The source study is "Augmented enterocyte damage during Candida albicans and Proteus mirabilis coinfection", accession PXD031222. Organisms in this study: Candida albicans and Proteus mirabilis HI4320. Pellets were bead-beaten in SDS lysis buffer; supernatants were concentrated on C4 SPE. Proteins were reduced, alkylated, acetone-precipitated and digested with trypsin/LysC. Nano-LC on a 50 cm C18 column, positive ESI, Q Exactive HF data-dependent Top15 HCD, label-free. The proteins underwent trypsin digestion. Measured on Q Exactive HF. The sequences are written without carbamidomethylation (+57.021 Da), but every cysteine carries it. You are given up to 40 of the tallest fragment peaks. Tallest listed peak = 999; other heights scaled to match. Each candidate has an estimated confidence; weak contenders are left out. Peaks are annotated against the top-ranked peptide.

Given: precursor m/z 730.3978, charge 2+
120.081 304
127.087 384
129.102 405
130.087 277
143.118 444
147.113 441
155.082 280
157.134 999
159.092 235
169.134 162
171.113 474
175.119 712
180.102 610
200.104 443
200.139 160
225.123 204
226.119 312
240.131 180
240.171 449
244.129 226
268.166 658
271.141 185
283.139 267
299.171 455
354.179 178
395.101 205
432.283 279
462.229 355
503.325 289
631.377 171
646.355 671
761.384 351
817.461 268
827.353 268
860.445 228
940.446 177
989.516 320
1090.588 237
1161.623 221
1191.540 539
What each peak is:
m/z 147.113: y1 +K
m/z 432.283: y4 +TAI
m/z 503.325: y5 +A
m/z 631.377: y6 +Q
m/z 817.461: y7 +W
m/z 1090.588: y10 +TAT
m/z 1161.623: y11 +A
m/z 171.113: b2 +VA
m/z 299.171: b3 +Q
m/z 129.102: y1-H2O
m/z 130.087: y1-NH3
m/z 940.446: b9-NH3
m/z 143.118: a2
m/z 226.119: ATA-H2O internal
m/z 244.129: ATA internal
m/z 271.141: AQA internal
m/z 159.092: W immonium
Call: VAQATATWQATAIK
Probability: 0.99
Alternatives: nothing close
Chemical formula: C65H106N18O20
Calculated mass: 1458.7831 Da
Matched intensity: 36%
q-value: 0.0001
Protein match: Common pilus major fimbrillin subunit EcpA (PMI3002, B4F012)
Residues: 29-42
Measured neutral mass: 1458.781 Da
Order taken from the database: V1-A2, T5-T7, T11-I13